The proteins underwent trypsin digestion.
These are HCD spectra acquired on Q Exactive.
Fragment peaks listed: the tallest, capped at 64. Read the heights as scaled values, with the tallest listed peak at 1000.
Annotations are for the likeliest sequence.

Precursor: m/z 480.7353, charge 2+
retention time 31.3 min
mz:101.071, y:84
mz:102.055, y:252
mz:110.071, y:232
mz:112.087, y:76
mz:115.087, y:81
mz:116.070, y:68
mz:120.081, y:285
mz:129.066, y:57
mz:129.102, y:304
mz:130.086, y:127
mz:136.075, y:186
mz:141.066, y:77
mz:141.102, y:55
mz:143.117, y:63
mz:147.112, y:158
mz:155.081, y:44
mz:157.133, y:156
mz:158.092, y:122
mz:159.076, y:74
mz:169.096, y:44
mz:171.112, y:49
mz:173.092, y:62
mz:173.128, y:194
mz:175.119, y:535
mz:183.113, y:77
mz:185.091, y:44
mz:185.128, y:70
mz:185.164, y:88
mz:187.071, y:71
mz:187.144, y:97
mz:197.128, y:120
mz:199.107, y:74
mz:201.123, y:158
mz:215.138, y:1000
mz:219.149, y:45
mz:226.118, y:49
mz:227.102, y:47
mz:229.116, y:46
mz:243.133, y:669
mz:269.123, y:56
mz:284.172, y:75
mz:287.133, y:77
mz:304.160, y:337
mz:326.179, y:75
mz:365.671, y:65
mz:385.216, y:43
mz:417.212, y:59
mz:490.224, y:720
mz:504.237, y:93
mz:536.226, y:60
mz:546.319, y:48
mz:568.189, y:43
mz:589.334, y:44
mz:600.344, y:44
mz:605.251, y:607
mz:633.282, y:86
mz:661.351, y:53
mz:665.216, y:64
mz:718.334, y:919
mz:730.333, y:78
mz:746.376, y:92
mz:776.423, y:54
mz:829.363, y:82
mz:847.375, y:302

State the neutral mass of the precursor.
Neutral mass = 2 × (m/z − 1.00728) = 959.456 Da.

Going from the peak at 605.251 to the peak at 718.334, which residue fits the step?
Gap of 113.083 observed, consistent with residue mass 113.084 for leucine or isoleucine (L/I).

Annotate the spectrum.
175.119: y1, 304.160: y2, 490.224: y4, 605.251: y5, 718.334: y6, 847.375: y7, 243.133: b2, 158.092: y1-NH3, 287.133: y2-NH3, 829.363: y7-H2O, 215.138: a2, 159.076: internal-GE-CO, 187.071: internal-GE, 201.123: internal-ID-CO, 229.116: internal-ID, 102.055: imm(E), 112.087: imm(R-NH3)

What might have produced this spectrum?
LEIDGEER
Probability: 99%
Other contenders: n/a

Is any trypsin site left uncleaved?
No, none.

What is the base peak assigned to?
The annotation at m/z 215.138 is a2, which stands for the first 2 residues (LE), charge 1+, minus CO.

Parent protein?
Serine/threonine-protein phosphatase 4 regulatory subunit 2 (PPP4R2r, Q9W2U4), residues 215 to 222.